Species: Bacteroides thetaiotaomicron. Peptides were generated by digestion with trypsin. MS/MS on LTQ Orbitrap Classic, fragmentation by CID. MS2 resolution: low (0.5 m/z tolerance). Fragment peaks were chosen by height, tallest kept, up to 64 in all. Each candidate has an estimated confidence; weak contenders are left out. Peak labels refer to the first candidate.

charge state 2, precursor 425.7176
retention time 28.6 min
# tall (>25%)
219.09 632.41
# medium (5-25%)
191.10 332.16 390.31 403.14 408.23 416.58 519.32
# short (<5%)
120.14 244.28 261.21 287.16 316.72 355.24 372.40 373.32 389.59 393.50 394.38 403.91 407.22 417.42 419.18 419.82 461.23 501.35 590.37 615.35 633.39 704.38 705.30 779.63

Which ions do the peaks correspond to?
261.21 y2 +NK, 390.31 y3 +E, 519.32 y4 +E, 632.41 y5 +L, 316.72 y5^2, 219.09 b2 +AF, 332.16 b3 +L, 461.23 b4 +E, 590.37 b5 +E, 704.38 b6 +N, 191.10 a2, 416.58 p-H2O^2, 120.14 Imm-F, 633.39 y5+i

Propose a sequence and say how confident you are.
AFLEENK [secure, 99%]